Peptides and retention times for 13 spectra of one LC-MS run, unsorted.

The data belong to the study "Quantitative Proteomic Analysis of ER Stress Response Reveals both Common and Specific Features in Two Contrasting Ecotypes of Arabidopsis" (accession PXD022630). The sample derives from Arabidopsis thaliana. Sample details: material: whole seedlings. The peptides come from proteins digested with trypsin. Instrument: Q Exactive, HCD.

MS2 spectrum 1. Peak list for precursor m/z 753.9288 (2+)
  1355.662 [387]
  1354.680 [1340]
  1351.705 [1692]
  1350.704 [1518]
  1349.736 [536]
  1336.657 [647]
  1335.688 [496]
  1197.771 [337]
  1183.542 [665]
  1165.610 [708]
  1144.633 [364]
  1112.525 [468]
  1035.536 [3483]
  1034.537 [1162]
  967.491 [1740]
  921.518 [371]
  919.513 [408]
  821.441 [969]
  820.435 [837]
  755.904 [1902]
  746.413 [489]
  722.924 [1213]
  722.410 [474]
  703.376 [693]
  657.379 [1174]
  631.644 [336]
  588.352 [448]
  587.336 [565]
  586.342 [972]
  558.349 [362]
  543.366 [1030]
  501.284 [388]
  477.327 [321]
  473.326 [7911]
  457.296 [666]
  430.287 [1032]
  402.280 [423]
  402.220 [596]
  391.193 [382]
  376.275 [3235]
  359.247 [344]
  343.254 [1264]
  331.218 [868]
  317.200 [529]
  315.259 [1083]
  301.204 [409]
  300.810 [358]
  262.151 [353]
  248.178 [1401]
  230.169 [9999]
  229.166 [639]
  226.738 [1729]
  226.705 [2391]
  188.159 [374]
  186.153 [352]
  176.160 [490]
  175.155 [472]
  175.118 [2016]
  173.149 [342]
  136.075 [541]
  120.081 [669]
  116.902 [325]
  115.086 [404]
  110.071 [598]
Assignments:
* 376.275 = y1+ +K(+229.16)
* 473.326 = y2+ +P
* 588.352 = y3+ +D
* 921.518 = y6+ +AYV
* 343.254 = b1+ +(+229.16)-I
* 457.296 = b2+ +N
* 586.342 = b3+ +E
* 657.379 = b4+ +A
* 820.435 = b5+ +Y
* 919.513 = b6+ +V
* 1034.537 = b7+ +D
* 359.247 = y1-NH3+
* 315.259 = a1+
* 558.349 = a3+
* 136.075 = immonium Y
* 230.169 = cleaved tag
* 587.336 = b3+ isotope
Possible peptides:
  (+229.16)-INEAYVDPK(+229.16) (99%)
Recorded at 20.3 min

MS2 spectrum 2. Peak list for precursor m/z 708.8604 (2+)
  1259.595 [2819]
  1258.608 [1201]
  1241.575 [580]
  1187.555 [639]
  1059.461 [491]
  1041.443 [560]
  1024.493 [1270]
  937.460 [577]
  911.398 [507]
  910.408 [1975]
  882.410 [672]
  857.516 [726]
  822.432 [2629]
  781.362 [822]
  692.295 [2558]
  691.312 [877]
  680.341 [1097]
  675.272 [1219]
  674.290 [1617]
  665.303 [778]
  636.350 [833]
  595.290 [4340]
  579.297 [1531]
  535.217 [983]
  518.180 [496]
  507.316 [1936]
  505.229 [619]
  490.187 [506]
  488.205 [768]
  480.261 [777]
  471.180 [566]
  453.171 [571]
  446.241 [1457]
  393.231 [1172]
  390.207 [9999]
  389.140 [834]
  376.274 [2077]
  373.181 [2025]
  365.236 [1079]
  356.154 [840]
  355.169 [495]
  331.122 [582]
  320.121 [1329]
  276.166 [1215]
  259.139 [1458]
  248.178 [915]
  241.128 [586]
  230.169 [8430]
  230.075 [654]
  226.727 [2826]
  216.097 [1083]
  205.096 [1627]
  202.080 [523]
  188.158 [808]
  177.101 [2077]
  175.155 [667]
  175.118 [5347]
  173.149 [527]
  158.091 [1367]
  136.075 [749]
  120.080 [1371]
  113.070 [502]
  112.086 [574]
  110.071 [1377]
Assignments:
* 376.274 = y1+ +K(+229.16)
* 507.316 = y2+ +M
* 636.350 = y3+ +E
* 822.432 = y4+ +W
* 937.460 = y5+ +D
* 1024.493 = y6+ +S
* 393.231 = b1+ +(+229.16)-Y
* 480.261 = b2+ +S
* 595.290 = b3+ +D
* 781.362 = b4+ +W
* 910.408 = b5+ +E
* 1041.443 = b6+ +M
* 365.236 = a1+
* 882.410 = a5+
* 389.140 = int(SDW)
* 518.180 = int(SDWE)
* 136.075 = immonium Y
* 230.169 = cleaved tag
* 911.398 = b5+ isotope
Possible peptides:
  (+229.16)-YSDWEMK(+229.16) (99%)
Recorded at 23.1 min

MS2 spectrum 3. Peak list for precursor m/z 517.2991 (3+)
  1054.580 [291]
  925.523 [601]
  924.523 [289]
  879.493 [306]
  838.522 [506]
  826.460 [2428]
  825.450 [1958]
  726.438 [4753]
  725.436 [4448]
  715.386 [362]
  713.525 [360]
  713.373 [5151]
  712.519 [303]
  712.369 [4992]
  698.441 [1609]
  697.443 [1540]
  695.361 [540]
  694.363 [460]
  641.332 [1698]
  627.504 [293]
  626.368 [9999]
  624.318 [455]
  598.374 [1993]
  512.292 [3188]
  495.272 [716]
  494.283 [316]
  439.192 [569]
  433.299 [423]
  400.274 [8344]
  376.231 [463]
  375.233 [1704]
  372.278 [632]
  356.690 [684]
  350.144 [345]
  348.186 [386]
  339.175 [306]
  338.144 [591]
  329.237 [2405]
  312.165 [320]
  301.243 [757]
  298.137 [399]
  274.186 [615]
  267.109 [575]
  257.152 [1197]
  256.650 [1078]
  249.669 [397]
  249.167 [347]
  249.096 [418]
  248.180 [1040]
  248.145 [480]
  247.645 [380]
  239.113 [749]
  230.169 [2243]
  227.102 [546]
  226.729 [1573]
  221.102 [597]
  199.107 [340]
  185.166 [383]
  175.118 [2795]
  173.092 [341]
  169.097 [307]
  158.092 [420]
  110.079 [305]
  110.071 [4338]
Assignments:
* 175.118 = y1+ +R
* 274.186 = y2+ +V
* 375.233 = y3+ +T
* 512.292 = y4+ +H
* 256.650 = y4++
* 641.332 = y5+ +E
* 712.369 = y6+ +A
* 356.690 = y6++
* 825.450 = y7+ +I
* 924.523 = y8+ +V
* 329.237 = b1+ +(+229.16)-V
* 400.274 = b2+ +A
* 626.368 = b4+ +PE
* 725.436 = b5+ +V
* 838.522 = b6+ +I
* 158.092 = y1-NH3+
* 494.283 = y4-H2O+
* 247.645 = y4-H2O++
* 312.165 = y5-H2O++
* 694.363 = y6-H2O+
* 301.243 = a1+
* 372.278 = a2+
* 598.374 = a4+
* 697.443 = a5+
* 169.097 = int(AP)
* 199.107 = int(PE-CO)
* 221.102 = int(HT-H2O)
* 227.102 = int(PE)
* 239.113 = int(HT)
* 249.096 = int(EH-H2O)
* 267.109 = int(EH)
* 298.137 = int(APE)
* 338.144 = int(AEH)
* 439.192 = int(AEHT)
* 110.071 = immonium H
* 230.169 = cleaved tag
* 376.231 = y3+ isotope
Possible peptides:
  (+229.16)-VAPEVIAEHTVR (99%)
Recorded at 18.0 min

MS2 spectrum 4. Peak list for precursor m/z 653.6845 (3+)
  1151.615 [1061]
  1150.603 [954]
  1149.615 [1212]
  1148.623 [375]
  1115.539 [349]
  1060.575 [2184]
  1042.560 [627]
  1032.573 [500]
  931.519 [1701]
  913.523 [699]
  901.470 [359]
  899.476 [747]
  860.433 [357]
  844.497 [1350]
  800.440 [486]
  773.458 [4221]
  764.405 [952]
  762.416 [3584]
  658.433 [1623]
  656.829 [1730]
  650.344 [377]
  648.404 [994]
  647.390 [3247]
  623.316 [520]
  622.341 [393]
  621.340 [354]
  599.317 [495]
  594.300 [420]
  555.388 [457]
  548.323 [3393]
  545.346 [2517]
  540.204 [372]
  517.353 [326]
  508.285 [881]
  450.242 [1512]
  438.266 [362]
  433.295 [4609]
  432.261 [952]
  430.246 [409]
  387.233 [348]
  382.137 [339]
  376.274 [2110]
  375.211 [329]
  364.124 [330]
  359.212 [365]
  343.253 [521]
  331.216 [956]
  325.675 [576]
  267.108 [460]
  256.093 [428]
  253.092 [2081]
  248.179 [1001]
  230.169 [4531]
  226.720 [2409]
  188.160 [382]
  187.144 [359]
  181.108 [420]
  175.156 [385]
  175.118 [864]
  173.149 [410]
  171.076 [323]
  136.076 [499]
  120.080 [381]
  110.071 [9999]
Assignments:
* 376.274 = y1+ +K(+229.16)
* 433.295 = y2+ +G
* 548.323 = y3+ +D
* 647.390 = y4+ +V
* 762.416 = y5+ +D
* 899.476 = y6+ +H
* 450.242 = y6++
* 1115.539 = y8+ +SE
* 331.216 = b1+ +(+229.16)-T
* 432.261 = b2+ +T
* 545.346 = b3+ +L
* 658.433 = b4+ +I
* 773.458 = b5+ +D
* 844.497 = b6+ +A
* 931.519 = b7+ +S
* 1060.575 = b8+ +E
* 599.317 = b9++ +H
* 656.829 = b10++ +D
* 913.523 = b7-H2O+
* 1042.560 = b8-H2O+
* 517.353 = a3+
* 1032.573 = a8+
* 253.092 = int(HD)
* 267.108 = int(EH)
* 364.124 = int(EHD-H2O)
* 382.137 = int(EHD)
* 110.071 = immonium H
* 230.169 = cleaved tag
* 648.404 = y4+ isotope
Possible peptides:
  (+229.16)-TTLIDASEHDVDGK(+229.16) (99%)
Recorded at 19.1 min

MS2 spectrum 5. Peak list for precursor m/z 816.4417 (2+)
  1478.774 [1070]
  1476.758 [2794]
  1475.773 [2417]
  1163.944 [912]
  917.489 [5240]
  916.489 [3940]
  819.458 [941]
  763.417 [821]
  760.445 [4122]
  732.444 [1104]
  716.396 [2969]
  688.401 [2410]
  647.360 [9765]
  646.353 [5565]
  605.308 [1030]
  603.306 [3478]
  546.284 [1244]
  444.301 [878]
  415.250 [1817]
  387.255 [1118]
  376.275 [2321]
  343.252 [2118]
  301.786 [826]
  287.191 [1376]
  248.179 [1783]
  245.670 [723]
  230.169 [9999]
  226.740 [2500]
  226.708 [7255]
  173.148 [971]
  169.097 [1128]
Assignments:
* 376.275 = y1+ +K(+229.16)
* 916.489 = y7+
* 287.191 = b1+ +(+229.16)-G
* 415.250 = b2+ +Q
* 546.284 = b3+ +M
* 603.306 = b4+ +G
* 716.396 = b5+ +L
* 387.255 = a2+
* 688.401 = a5+
* 230.169 = cleaved tag
Possible peptides:
  (+229.16)-GQMGLPGGEAEK(+229.16) (99%)
Recorded at 17.1 min

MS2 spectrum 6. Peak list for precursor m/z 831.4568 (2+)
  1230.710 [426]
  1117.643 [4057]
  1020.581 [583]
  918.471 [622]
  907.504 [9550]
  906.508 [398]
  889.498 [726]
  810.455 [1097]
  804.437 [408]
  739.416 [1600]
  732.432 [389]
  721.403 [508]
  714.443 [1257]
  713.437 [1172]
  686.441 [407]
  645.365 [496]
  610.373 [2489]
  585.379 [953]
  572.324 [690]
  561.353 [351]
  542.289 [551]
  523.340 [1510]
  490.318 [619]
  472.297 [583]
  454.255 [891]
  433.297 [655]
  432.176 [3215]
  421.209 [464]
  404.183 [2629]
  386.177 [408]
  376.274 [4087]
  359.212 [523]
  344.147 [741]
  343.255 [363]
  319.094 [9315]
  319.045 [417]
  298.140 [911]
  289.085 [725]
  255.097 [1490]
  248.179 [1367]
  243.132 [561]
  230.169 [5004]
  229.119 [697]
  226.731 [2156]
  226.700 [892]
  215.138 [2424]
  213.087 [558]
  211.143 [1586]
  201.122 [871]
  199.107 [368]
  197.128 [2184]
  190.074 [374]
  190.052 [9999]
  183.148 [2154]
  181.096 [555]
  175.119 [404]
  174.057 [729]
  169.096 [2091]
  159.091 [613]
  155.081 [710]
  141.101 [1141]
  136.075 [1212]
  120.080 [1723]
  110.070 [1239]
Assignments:
* 376.274 = y1+ +K(+229.16)
* 523.340 = y2+ +F
* 610.373 = y3+ +S
* 739.416 = y4+ +E
* 810.455 = y5+ +A
* 907.504 = y6+ +P
* 454.255 = y6++
* 1020.581 = y7+ +I
* 1117.643 = y8+ +P
* 1230.710 = y9+ +L
* 190.052 = b1+ +(+42.01)-M(+15.99)
* 319.094 = b2+ +E
* 432.176 = b3+ +I
* 721.403 = y4-H2O+
* 889.498 = y6-H2O+
* 255.097 = b2-CH4SO+
* 404.183 = a3+
* 141.101 = int(PA-CO)
* 169.096 = int(PA)
* 183.148 = int(LP-CO)
* 211.143 = int(LP)
* 215.138 = int(EI-CO)
* 243.132 = int(EI)
* 298.140 = int(PAE)
* 120.080 = immonium F
* 230.169 = cleaved tag
Possible peptides:
  (+42.01)-M(+15.99)EILPIPAESFK(+229.16) (90%)
Recorded at 46.6 min

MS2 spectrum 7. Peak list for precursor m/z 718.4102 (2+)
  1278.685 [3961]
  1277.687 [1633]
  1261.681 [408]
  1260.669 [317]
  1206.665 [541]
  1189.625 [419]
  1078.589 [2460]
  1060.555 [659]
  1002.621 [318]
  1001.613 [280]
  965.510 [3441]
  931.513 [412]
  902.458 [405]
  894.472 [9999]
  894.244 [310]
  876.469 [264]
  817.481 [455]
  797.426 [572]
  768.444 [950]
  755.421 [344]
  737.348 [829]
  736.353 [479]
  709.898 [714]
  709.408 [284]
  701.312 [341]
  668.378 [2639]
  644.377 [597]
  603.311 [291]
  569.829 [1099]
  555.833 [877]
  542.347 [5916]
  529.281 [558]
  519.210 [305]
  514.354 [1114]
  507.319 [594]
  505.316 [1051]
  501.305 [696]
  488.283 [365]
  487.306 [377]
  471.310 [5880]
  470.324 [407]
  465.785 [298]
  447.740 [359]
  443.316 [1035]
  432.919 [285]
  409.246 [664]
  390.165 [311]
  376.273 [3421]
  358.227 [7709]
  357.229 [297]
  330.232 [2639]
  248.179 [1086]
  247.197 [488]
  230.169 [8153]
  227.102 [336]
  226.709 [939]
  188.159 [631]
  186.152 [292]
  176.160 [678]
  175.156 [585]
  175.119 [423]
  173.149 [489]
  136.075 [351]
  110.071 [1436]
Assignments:
* 376.273 = y1+ +K(+229.16)
* 505.316 = y2+ +E
* 668.378 = y3+ +Y
* 797.426 = y4+ +E
* 894.472 = y5+ +P
* 447.740 = y5++
* 965.510 = y6+ +A
* 1078.589 = y7+ +L
* 358.227 = b1+ +(+229.16)-Q
* 471.310 = b2+ +L
* 542.347 = b3+ +A
* 768.444 = b5+ +PE
* 1060.555 = b7+ +YE
* 487.306 = y2-H2O+
* 876.469 = y5-H2O+
* 330.232 = a1+
* 443.316 = a2+
* 514.354 = a3+
* 709.408 = p-H2O++
* 709.898 = p-NH3++
* 227.102 = int(PE)
* 390.165 = int(PEY)
* 519.210 = int(PEYE)
* 136.075 = immonium Y
* 230.169 = cleaved tag
Possible peptides:
  (+229.16)-QLAPEYEK(+229.16) (99%)
Recorded at 16.3 min

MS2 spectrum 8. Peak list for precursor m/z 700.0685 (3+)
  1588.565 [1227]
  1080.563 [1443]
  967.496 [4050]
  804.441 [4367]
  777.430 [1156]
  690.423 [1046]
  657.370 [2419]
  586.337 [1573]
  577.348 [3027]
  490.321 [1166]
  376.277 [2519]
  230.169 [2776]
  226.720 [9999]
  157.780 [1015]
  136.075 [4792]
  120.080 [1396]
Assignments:
* 376.277 = y1+ +K(+229.16)
* 490.321 = y2+ +N
* 577.348 = y3+ +S
* 690.423 = y4+ +L
* 586.337 = b3+ +(+229.16)-VQE
* 657.370 = b4+ +A
* 804.441 = b5+ +F
* 967.496 = b6+ +Y
* 1080.563 = b7+ +I
* 120.080 = immonium F
* 136.075 = immonium Y
* 230.169 = cleaved tag
Possible peptides:
  (+229.16)-VQEAFYIIQSLSNK(+229.16) (99%)
Recorded at 55.7 min

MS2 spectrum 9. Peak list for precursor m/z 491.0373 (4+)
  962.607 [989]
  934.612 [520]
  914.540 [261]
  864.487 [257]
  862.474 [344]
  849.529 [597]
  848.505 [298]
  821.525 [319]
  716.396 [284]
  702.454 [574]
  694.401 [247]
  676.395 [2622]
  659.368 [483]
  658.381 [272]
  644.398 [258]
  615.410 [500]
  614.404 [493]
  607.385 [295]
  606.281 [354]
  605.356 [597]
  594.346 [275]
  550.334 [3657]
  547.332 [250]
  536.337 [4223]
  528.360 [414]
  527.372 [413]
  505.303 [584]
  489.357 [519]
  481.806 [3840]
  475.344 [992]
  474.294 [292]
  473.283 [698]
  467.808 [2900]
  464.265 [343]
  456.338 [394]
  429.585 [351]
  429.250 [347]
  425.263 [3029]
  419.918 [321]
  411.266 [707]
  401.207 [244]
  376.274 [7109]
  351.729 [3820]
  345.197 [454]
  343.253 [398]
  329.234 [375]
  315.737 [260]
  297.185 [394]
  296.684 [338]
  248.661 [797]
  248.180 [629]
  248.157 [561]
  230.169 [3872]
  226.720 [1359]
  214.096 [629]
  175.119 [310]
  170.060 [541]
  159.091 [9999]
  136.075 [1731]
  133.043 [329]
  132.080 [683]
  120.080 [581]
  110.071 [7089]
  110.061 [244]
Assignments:
* 376.274 = y1+ +K(+229.16)
* 676.395 = y3+ +WN
* 862.474 = y4+ +W
* 702.454 = b2+ +(+229.16)-K(+229.16)D
* 351.729 = b2++
* 425.263 = b3++ +F
* 962.607 = b4+ +L
* 481.806 = b4++
* 550.334 = b5++ +H
* 429.250 = b6+++ +W
* 658.381 = y3-H2O+
* 659.368 = y3-NH3+
* 821.525 = a3+
* 934.612 = a4+
* 110.071 = immonium H
* 120.080 = immonium F
* 159.091 = immonium W
* 230.169 = cleaved tag
* 429.585 = b6+++ isotope
Possible peptides:
  (+229.16)-K(+229.16)DFLHWWNK(+229.16) (99%)
Recorded at 33.2 min

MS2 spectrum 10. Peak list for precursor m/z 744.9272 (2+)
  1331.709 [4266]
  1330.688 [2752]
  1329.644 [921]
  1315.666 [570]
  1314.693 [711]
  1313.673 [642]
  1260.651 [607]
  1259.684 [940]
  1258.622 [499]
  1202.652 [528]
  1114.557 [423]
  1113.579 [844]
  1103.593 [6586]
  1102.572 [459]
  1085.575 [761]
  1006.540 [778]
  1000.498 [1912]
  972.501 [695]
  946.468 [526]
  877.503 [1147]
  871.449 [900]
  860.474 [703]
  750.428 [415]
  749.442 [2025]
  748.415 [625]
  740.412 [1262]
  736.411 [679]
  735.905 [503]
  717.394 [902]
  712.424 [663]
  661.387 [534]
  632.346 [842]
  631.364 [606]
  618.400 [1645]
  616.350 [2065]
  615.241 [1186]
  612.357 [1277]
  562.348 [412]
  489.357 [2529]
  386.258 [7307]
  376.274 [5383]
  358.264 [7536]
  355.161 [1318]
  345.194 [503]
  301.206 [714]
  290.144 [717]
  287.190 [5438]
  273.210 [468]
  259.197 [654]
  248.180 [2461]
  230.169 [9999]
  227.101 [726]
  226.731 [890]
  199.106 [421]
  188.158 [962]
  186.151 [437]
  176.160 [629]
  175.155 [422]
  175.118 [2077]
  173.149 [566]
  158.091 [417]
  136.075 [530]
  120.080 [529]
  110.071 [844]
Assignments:
* 376.274 = y1+ +K(+229.16)
* 489.357 = y2+ +I
* 618.400 = y3+ +E
* 749.442 = y4+ +M
* 877.503 = y5+ +Q
* 1006.540 = y6+ +E
* 1103.593 = y7+ +P
* 1202.652 = y8+ +V
* 287.190 = b1+ +(+229.16)-G
* 386.258 = b2+ +V
* 612.357 = b4+ +PE
* 740.412 = b5+ +Q
* 871.449 = b6+ +M
* 1000.498 = b7+ +E
* 1113.579 = b8+ +I
* 860.474 = y5-NH3+
* 1085.575 = y7-H2O+
* 259.197 = a1+
* 358.264 = a2+
* 712.424 = a5+
* 972.501 = a7+
* 736.411 = p-NH3++
* 199.106 = int(PE-CO)
* 227.101 = int(PE)
* 355.161 = int(PEQ)
* 615.241 = int(PEQME)
* 230.169 = cleaved tag
Possible peptides:
  (+229.16)-GVPEQMEIK(+229.16) (99%)
Recorded at 21.4 min

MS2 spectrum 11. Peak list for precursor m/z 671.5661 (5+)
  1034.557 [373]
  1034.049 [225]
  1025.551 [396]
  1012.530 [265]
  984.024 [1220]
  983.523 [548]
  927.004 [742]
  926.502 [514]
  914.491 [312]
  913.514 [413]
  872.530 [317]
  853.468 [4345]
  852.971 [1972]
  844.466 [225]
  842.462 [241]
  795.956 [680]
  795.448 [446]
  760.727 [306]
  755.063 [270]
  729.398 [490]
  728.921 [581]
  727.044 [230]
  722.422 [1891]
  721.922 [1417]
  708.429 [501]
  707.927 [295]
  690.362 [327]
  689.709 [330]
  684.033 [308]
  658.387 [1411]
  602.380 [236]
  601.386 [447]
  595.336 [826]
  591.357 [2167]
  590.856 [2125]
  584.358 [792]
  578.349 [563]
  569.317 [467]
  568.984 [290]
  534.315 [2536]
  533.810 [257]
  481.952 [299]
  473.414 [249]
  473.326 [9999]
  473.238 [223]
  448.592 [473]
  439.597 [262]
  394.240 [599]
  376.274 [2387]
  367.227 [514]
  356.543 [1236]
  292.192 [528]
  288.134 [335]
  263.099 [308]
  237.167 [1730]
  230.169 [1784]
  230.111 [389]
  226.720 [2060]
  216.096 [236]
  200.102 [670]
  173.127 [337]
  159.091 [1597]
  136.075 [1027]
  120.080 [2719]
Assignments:
* 376.274 = y1+ +K(+229.16)
* 473.326 = y2+ +P
* 237.167 = y2++
* 601.386 = y3+ +Q
* 872.530 = y6+ +SIA
* 367.227 = b1+ +(+229.16)-H
* 595.336 = b3+ +ID
* 534.315 = b5++ +K(+229.16)D
* 356.543 = b5+++
* 590.856 = b6++ +L
* 394.240 = b6+++
* 448.592 = b7+++ +Y
* 721.922 = b8++ +V
* 795.448 = b9++ +F
* 852.971 = b10++ +D
* 568.984 = b10+++
* 926.502 = b11++ +F
* 983.523 = b12++ +N
* 1034.049 = b13++ +T
* 689.709 = b13+++
* 584.358 = y3-NH3+
* 844.466 = b10-NH3++
* 200.102 = int(AQ)
* 216.096 = int(NT)
* 230.111 = int(TQ)
* 263.099 = int(FD)
* 288.134 = int(TW)
* 120.080 = immonium F
* 136.075 = immonium Y
* 159.091 = immonium W
* 230.169 = cleaved tag
* 569.317 = b10+++ isotope
* 591.357 = b6++ isotope
* 602.380 = y3+ isotope
* 722.422 = b8++ isotope
* 795.956 = b9++ isotope
* 927.004 = b11++ isotope
* 984.024 = b12++ isotope
* 1034.557 = b13++ isotope
Possible peptides:
  (+229.16)-HIDK(+229.16)DLYVFDFNTQTWSIAQPK(+229.16) (99%)
Recorded at 41.2 min

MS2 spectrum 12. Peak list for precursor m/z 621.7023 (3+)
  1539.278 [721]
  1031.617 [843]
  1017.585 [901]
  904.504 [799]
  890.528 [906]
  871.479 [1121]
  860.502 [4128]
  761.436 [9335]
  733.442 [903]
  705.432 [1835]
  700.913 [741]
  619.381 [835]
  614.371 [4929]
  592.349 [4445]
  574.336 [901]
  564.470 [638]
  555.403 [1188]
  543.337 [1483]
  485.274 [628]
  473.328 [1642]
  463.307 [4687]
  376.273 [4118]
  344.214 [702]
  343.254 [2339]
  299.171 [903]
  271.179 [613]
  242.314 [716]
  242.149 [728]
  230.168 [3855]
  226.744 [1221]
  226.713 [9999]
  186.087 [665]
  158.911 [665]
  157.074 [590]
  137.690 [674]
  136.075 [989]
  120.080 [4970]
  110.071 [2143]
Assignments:
* 376.273 = y1+ +K(+229.16)
* 463.307 = y2+ +S
* 592.349 = y3+ +E
* 705.432 = y4+ +L
* 343.254 = b1+ +(+229.16)-I
* 543.337 = b3+ +EA
* 614.371 = b4+ +A
* 761.436 = b5+ +F
* 860.502 = b6+ +V
* 574.336 = y3-H2O+
* 344.214 = y4-H2O++
* 733.442 = a5+
* 186.087 = int(GQ)
* 242.149 = int(QL)
* 299.171 = int(LGQ)
* 120.080 = immonium F
* 230.168 = cleaved tag
Possible peptides:
  (+229.16)-IEAAFVLGQLESK(+229.16) (99%)
Recorded at 46.5 min

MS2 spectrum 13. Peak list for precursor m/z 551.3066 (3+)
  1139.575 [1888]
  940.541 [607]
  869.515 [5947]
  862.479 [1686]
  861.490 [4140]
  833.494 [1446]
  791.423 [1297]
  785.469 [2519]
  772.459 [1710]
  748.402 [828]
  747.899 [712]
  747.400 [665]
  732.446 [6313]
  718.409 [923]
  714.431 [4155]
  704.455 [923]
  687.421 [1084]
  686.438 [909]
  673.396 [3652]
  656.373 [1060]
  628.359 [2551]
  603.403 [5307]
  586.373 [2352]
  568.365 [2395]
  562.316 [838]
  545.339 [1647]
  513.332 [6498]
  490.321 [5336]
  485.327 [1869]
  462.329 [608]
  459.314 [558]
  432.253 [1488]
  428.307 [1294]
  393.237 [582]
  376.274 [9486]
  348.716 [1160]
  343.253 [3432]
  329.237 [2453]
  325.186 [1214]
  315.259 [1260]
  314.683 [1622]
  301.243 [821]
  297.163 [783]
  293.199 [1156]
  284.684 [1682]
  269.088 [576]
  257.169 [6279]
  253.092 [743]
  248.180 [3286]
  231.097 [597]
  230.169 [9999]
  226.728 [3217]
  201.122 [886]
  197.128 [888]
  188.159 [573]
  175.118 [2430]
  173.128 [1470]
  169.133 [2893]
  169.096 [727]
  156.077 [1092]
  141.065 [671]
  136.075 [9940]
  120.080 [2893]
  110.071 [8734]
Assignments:
* 376.274 = y1+ +K(+229.16)
* 513.332 = y2+ +H
* 257.169 = y2++
* 628.359 = y3+ +D
* 314.683 = y3++
* 791.423 = y4+ +Y
* 343.253 = b1+ +(+229.16)-L
* 490.321 = b2+ +F
* 603.403 = b3+ +L
* 732.446 = b4+ +E
* 861.490 = b5+ +E
* 1139.575 = b7+ +YD
* 714.431 = b4-H2O+
* 315.259 = a1+
* 462.329 = a2+
* 704.455 = a4+
* 833.494 = a5+
* 253.092 = int(DH)
* 110.071 = immonium H
* 120.080 = immonium F
* 136.075 = immonium Y
* 230.169 = cleaved tag
* 862.479 = b5+ isotope
Possible peptides:
  (+229.16)-LFLEEYDHK(+229.16) (99%)
Recorded at 28.4 min